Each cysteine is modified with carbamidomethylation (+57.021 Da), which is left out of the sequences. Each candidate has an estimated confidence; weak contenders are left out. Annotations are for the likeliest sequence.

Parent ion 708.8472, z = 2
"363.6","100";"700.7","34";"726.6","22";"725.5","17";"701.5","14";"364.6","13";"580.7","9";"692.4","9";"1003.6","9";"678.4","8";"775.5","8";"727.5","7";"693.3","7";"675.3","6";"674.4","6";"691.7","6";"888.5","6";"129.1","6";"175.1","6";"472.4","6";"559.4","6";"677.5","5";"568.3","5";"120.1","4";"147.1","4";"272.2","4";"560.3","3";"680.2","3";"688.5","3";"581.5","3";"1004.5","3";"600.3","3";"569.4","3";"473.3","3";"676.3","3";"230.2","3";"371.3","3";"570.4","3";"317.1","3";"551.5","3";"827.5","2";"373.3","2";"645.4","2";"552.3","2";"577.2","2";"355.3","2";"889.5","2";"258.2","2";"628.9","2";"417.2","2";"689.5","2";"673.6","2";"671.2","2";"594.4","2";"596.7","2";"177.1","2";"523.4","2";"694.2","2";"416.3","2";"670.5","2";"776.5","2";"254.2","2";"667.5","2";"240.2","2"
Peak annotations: {"175.1": "y1", "472.4": "y4", "725.5": "y6", "363.6": "y6++", "580.7": "y10++", "258.2": "b2", "692.4": "b6", "240.2": "b2-H2O", "559.4": "b5-H2O", "674.4": "b6-H2O", "675.3": "b6-NH3", "230.2": "a2", "120.1": "Imm-F", "676.3": "b6-NH3 iso1"}
Peptide matches:
1. QEGFDDPRPSLR - 99%
Calculated mass: 1415.6793 Da
Error: +0.4 ppm
Source protein: Glideosome-associated protein with multiple-membrane spans GAPM3 (TGME49_271970, S8G9V3)
Location: 7-18
Taxon: Toxoplasma gondii

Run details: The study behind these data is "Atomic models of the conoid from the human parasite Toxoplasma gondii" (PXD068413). The sample was obtained from Toxoplasma gondii. Proteins were subjected to digestion with trypsin. What were the spectra measured on? Orbitrap Eclipse. MS2 resolution: low (0.5 m/z tolerance).